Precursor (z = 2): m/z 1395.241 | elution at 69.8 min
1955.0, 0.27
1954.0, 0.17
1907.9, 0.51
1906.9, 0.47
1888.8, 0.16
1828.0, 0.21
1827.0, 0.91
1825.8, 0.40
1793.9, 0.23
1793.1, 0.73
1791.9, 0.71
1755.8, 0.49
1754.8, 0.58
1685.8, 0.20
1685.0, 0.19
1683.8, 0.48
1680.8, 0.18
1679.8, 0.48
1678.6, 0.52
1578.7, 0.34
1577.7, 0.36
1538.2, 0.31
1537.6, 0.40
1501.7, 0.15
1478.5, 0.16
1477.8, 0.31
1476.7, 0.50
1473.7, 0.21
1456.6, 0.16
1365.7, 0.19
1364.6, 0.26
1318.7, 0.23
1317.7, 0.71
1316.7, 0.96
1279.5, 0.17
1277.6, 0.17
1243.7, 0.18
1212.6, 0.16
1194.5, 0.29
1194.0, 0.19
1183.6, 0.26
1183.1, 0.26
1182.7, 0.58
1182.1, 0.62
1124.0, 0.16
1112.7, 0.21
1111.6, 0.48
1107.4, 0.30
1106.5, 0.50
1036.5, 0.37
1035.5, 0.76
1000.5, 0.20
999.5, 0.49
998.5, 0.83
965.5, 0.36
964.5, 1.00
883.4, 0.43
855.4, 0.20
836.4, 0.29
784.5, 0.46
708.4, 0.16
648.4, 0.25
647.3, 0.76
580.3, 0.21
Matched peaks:
580.3 → y2+
647.3 → b4+
648.4 → b4+ 13C
708.4 → y3+
784.5 → b5+
836.4 → y4+
855.4 → a6+
883.4 → b6+
964.5 → y6+
965.5 → y6+ 13C
998.5 → b7+
999.5 → b7+ 13C
1035.5 → y7+
1036.5 → y7+ 13C
1106.5 → y8+
1107.4 → y8+ 13C
1111.6 → b8+
1112.7 → b8+ 13C
1194.5 → b9-H2O+
1212.6 → b9+
1316.7 → y10+
1317.7 → y10+ 13C
1473.7 → b11+
1476.7 → y11+
1477.8 → y11+ 13C
1577.7 → y12+
1578.7 → y12+ 13C
1678.6 → y13+
1679.8 → y13+ 13C
1683.8 → b13+
1754.8 → b14+
1755.8 → b14+ 13C
1791.9 → y14+
1793.1 → y14+ 13C
1825.8 → b15+
1888.8 → y15-H2O+
1906.9 → y15+
1907.9 → y15+ 13C
1954.0 → b17+
Rank 1: [TMTpro]-VAGDHVDLTTC[Carbamidomethyl]PLAAGAQQEK[TMTpro]
P(correct): 99%
Formula: C107[13C]14H199N29[15N]4O39S; Share of listed intensity explained: 72%; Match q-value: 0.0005; Neutral mass: 2788.467 Da; Residues whose order the peaks leave open: V1-D4, P12-L13, G16-A17, E20-K21

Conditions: Biological source: Macaca mulatta. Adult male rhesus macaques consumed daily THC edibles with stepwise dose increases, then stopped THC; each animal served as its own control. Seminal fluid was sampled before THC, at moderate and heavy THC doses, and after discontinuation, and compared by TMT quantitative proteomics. Conditions of this sample: run type: fraction series; material: seminal fluid; mixed conditions: pre-THC, moderate THC, heavy THC and post-discontinuation samples plus pooled reference. Enzyme: trypsin. Data acquired on Orbitrap Fusion. MS2 resolution: low (0.5 m/z tolerance).